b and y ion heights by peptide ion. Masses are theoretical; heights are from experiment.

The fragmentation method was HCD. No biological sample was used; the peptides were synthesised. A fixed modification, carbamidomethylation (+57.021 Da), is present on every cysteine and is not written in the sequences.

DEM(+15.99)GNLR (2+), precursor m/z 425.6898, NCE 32
175.119 57 y1
245.077 28 b2
288.203 21 y2
402.246 10 y3
459.267 100 y4
606.303 31 y5

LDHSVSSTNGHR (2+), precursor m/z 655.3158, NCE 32
175.119 21 y1
366.177 41 b3
369.199 5 y3
453.209 27 b4
541.260 79 y10 2+
552.278 12 b5
584.290 12 y5
598.774 20 y11 2+
671.322 25 y6
758.354 100 y7
857.422 50 y8
944.454 100 y9

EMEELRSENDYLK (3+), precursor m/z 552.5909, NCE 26
147.113 7 y1
260.197 4 y2
261.090 3 b2
326.669 1 y5 2+
423.260 6 y3
512.757 34 y8 2+
538.287 3 y4
569.299 56 y9 2+
633.820 73 y10 2+
652.330 13 y5
698.341 100 y11 2+
763.861 8 y12 2+
781.373 2 y6
868.405 7 y7

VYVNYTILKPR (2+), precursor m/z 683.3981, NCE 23
175.119 9 y1
263.139 71 b2
272.172 47 y2
362.207 19 b3
400.267 27 y3
445.777 6 y7 2+
476.250 13 b4
502.798 24 y8 2+
513.351 25 y4
552.332 100 y9 2+
626.435 23 y5
633.864 49 y10 2+
727.482 60 y6
853.445 10 b7
890.546 40 y7
966.529 14 b8
1004.589 77 y8
1103.657 63 y9

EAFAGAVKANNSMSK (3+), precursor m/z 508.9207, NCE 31
147.113 9 y1
201.087 11 b2
234.145 12 y2
348.155 2 b3
365.185 3 y3
440.221 19 y8 2+
452.217 3 y4
489.755 16 y9 2+
525.274 12 y10 2+
537.272 1 b11 2+
553.785 100 y11 2+
566.260 3 y5
580.788 4 b12 2+
589.303 70 y12 2+
646.309 2 b13 2+
646.320 2 b7
662.838 27 y13 2+
680.303 9 y6
698.356 5 y14 2+
751.340 27 y7
879.435 16 y8
978.504 4 y9
1049.541 1 y10
1106.562 1 y11